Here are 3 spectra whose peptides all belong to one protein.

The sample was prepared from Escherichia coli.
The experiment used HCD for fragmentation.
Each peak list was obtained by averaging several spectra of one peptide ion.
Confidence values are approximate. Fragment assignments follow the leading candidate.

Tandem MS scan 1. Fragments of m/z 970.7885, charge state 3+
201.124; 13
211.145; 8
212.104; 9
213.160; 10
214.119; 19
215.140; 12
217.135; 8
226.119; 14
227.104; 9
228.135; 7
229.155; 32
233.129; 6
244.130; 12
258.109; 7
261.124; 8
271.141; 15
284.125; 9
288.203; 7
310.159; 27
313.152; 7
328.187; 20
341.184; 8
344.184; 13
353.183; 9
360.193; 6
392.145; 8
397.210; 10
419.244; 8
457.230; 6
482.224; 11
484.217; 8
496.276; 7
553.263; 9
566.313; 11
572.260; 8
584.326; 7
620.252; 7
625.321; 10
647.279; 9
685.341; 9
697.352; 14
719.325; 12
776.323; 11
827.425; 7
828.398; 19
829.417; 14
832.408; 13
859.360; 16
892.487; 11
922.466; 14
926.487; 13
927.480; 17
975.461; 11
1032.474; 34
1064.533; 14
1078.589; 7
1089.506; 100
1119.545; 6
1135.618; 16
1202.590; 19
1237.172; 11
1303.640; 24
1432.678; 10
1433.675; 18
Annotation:
* 213.160 = b2+
* 228.135 = IGG internal
* 288.203 = y2+
* 313.152 = PQS internal
* 328.187 = b3+
* 344.184 = ETI internal
* 392.145 = DEF internal
* 419.244 = y3+
* 457.230 = LDID internal
* 484.217 = PQSGN internal
* 566.313 = y4+
* 647.279 = PQSGNY internal
* 685.341 = b6+
* 697.352 = y5+
* 828.398 = y6+
* 832.408 = b7+
* 975.461 = y7+
* 1089.506 = y9+
* 1202.590 = y10+
* 1303.640 = y11+
* 1432.678 = y12+
Candidate sequences:
- VLDIDEFPQSGNYETIGGFMMFMLR, 0.99

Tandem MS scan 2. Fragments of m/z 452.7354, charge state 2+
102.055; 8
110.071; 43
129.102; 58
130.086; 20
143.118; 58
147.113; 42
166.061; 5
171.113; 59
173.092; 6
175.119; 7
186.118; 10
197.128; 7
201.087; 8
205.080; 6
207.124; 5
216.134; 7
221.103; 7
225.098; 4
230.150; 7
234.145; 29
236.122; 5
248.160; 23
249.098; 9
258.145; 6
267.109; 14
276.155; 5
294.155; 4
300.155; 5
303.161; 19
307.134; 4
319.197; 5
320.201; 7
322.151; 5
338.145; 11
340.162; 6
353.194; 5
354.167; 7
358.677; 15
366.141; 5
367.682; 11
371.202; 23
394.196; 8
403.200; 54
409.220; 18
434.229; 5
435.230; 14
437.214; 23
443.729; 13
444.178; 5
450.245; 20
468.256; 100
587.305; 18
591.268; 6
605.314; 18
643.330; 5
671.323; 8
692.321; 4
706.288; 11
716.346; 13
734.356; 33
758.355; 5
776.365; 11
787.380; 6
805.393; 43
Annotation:
* 102.055 = imm. E
* 110.071 = imm. H
* 129.102 = y1-H2O+
* 130.086 = y1-NH3+
* 143.118 = a2+
* 147.113 = y1+
* 171.113 = b2+
* 173.092 = AE-CO internal
* 201.087 = AE internal
* 216.134 = y2-H2O+
* 225.098 = HS internal
* 234.145 = y2+
* 249.098 = EH-H2O internal
* 267.109 = EH internal
* 294.155 = y5-H2O++
* 300.155 = b3+
* 303.161 = y5++
* 322.151 = PHS internal
* 338.145 = AEH internal
* 353.194 = y3-H2O+
* 358.677 = y6-H2O++
* 367.682 = y6++
* 371.202 = y3+
* 394.196 = y7-H2O++
* 403.200 = y7++
* 409.220 = a4+
* 437.214 = b4+
* 443.729 = p-H2O++
* 450.245 = y4-H2O+
* 468.256 = y4+
* 587.305 = y5-H2O+
* 605.314 = y5+
* 643.330 = a6+
* 671.323 = b6+
* 716.346 = y6-H2O+
* 734.356 = y6+
* 758.355 = b7+
* 787.380 = y7-H2O+
* 805.393 = y7+
Candidate sequences:
- VAEHPHSK, 0.99

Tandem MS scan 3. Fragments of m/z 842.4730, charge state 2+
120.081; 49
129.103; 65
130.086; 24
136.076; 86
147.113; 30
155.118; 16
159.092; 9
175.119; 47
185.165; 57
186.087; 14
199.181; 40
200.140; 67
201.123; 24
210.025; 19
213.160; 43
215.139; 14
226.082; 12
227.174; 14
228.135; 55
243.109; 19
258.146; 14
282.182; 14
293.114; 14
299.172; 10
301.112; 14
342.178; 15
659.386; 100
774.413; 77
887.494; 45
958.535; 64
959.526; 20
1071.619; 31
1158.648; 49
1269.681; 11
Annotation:
* 175.119 = y1+
* 185.165 = a2+
* 186.087 = AN internal
* 200.140 = VQ-CO internal
* 201.123 = SL internal
* 213.160 = b2+
* 228.135 = VQ internal
* 243.109 = NQ internal
* 299.172 = LAN internal
* 659.386 = y6+
* 774.413 = y7+
* 887.494 = y8+
* 958.535 = y9+
* 959.526 = y9+ M+1
* 1071.619 = y10+
* 1158.648 = y11+
* 1269.681 = y12-NH3+
Candidate sequences:
- VLANQSLALN[Deamidated]SGVQIR, 0.99

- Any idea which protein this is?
  Polyamine export protein (paeA, P0AE45).

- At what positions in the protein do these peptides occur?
  VAEHPHSK (238-245), VLANQSLALNSGVQIR (269-284), VLDIDEFPQSGNYETIGGFMMFMLR (367-391).

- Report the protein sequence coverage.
  49/447 residues (11%).